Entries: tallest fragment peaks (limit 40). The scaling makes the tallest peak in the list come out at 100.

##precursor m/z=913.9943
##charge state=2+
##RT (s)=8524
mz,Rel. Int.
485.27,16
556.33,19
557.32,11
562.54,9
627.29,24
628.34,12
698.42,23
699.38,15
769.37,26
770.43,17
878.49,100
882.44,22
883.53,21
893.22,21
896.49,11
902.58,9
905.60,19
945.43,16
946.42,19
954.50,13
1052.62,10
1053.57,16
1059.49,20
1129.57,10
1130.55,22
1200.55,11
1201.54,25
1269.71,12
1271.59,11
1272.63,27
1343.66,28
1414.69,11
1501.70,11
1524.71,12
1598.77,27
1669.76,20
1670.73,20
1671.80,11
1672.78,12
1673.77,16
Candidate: [TMT6plex]-PSAAAAAIAVAAAEEER
Confidence: 99%
Modified residues: a TMT 6/10/11-plex tag on the N-terminus
Calculated monoisotopic mass: 1825.9737 Da
Mass error: +0.2 ppm
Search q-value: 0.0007
Source protein: U3 small nucleolar RNA-associated protein 18 homolog (UTP18, Q9Y5J1)
Measured neutral mass: 1825.974 Da
Annotation: b7 769.37; b5 627.29; b6 698.42; b8 882.44; b4 556.33; y9 945.43; b3 485.27; b5 iso1 628.34; y12 1200.55; y13 1271.59; y11 1129.57; b10 1052.62

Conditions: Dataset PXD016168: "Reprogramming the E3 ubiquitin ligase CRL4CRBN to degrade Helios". Organism(s): Homo sapiens. The peptides come from proteins digested with trypsin. Acquired on Orbitrap Fusion Lumos with CID. Fragments were measured at unit resolution, so match them within 0.5 m/z.